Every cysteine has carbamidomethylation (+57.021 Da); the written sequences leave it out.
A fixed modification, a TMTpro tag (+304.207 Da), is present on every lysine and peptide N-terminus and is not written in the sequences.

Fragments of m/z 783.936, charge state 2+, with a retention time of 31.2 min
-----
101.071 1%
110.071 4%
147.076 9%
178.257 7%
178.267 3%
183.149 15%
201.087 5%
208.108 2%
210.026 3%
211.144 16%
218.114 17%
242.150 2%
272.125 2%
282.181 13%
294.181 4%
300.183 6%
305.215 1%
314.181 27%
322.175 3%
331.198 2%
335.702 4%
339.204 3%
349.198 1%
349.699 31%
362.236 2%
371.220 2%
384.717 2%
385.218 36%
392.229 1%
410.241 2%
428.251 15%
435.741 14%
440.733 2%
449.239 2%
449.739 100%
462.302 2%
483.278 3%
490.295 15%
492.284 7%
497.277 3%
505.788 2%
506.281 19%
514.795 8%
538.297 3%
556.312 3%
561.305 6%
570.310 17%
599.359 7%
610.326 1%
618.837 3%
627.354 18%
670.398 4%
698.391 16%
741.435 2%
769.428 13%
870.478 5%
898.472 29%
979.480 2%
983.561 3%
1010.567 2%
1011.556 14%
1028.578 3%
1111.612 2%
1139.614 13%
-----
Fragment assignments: 147.076 y_1 +Q | 218.114 y_2 +A | 331.198 y_3 +L | 428.251 y_4 +P | 556.312 y_5 +Q | 362.236 b_1 +G | 490.295 b_2 +Q | 627.354 b_3 +H | 698.391 b_4 +A | 769.428 b_5 +A | 898.472 b_6 +E | 449.739 b_6(2+) | 1011.556 b_7 +I | 506.281 b_7(2+) | 1139.614 b_8 +Q | 570.310 b_8(2+) | 618.837 b_9(2+) +P | 201.087 y_2-17 | 410.241 y_4-18 | 610.326 b_3-17 | 440.733 b_6-18(2+) | 497.277 b_7-18(2+) | 561.305 b_8-18(2+) | 462.302 a_2 | 599.359 a_3 | 670.398 a_4 | 741.435 a_5 | 870.478 a_6 | 983.561 a_7 | 1111.612 a_8 | 183.149 int. PL-28 | 211.144 int. PL | 242.150 int. IQ | 272.125 int. AAE | 282.181 int. PLA | 339.204 int. IQP | 101.071 Q immonium | 110.071 H immonium | 305.215 cleaved tag
Suggested sequence: GQHAAEIQPLAQ - 99%
PTMs: only the fixed ones | Monoisotopic mass: 1565.8486 Da | Explained intensity: 70% | Bonds covered: 11 of 11 | Protein match: Myoglobin (Mb, P04247) | Protein's organism: Mus musculus | Stretches of unproven order: none

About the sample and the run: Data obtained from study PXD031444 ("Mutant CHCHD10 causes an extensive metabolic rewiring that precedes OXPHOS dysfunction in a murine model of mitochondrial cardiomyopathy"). The sample material stems from Mus musculus. The sample: material: heart. Proteolysis was carried out with trypsin. Instrument used: Orbitrap Fusion Lumos. Fragmentation used: HCD.